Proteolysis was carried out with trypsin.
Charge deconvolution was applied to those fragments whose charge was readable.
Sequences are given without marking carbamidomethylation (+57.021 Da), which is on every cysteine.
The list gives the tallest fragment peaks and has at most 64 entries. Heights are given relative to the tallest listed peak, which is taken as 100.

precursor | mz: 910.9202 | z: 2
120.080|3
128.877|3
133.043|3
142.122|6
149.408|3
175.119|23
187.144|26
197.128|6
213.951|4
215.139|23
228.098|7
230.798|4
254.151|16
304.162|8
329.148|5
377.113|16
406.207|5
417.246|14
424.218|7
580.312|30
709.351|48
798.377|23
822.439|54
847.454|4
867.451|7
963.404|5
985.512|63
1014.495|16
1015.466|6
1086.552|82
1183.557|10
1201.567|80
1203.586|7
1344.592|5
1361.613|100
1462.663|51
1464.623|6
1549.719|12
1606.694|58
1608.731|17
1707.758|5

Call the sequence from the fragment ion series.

Precursor at m/z 910.9202 and 2+, hence neutral mass 1819.826 Da.

y series read C-terminus first; origin at water plus a proton (19.018):
y1 175.119: +156.101 = R
y2 304.162: +129.043 = E
y3 417.246: +113.084 = L/I
y4 580.312: +163.066 = Y
y5 709.351: +129.039 = E
y6 822.439: +113.088 = L/I
y7 985.512: +163.073 = Y
y8 1086.552: +101.040 = T
y9 1201.567: +115.015 = D
y10 1361.613: +160.046 = C(+57.02)
y11 1462.663: +101.050 = T
y 1707.758: +245.095 = perhaps M + N (order unknown)
MH+ exceeds the last y ion by 113.08, corresponding to L/I

Reading, N- to C-terminus: L<gap 245.095>TCDTYLEYLER (unresolved stretches are given as masses). Mass does not tell L from I, so L stands for either.

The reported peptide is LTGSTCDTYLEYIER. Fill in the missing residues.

245.095 Da is TGS, whose residues add up to 245.101.
Whole peptide: calculated 1819.830 Da, measured 1819.826.

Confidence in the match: confident, 99%
What each peak is: y1 +R (175.119), y2 +E (304.162), y3 +I (417.246), y4 +Y (580.312), y5 +E (709.351), y6 +L (822.439), y7 +Y (985.512), y8 +T (1086.552), y9 +D (1201.567), y10 +C (1361.613), y11 +T (1462.663), y13 +GS (1606.694), y14 +T (1707.758), b2 +LT (215.139), y9-H2O (1183.557), y10-NH3 (1344.592), b2-H2O (197.128), b3-H2O (254.151), a2 (187.144), internal TCD (377.113), immonium C(cam) (133.043)